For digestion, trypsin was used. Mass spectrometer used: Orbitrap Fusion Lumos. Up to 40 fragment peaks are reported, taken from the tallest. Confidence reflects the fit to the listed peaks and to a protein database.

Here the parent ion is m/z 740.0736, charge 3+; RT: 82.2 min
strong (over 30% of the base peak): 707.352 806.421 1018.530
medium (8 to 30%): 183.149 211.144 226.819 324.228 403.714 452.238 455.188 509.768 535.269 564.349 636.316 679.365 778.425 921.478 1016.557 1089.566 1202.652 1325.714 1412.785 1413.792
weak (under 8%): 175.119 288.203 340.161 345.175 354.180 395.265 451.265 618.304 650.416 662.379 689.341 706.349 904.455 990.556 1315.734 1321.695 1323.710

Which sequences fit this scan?
(+304.21)-DDTAVPLLAPNQDIYLR
How sure: high, 99%

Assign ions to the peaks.
ion	m/z
y1	175.12
y2	288.20
y3	451.27
y4	564.35
y7	921.48
y8	1018.53
y8^2+	509.77
y9	1089.57
y10	1202.65
y11	1315.73
y12	1412.79
b2	535.27
b3	636.32
b4	707.35
b5	806.42
b7	1016.56
y7-NH3	904.46
y7-H2O^2+	452.24
b3-H2O	618.30
b4-H2O	689.34
a5	778.43
int(PL-CO)	183.15
int(PL)	211.14
int(PLL)	324.23
int(PNQ)	340.16
int(PLLA)	395.27
int(PNQD)	455.19
y12 13C	1413.79

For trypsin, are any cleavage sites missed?
Count: 0.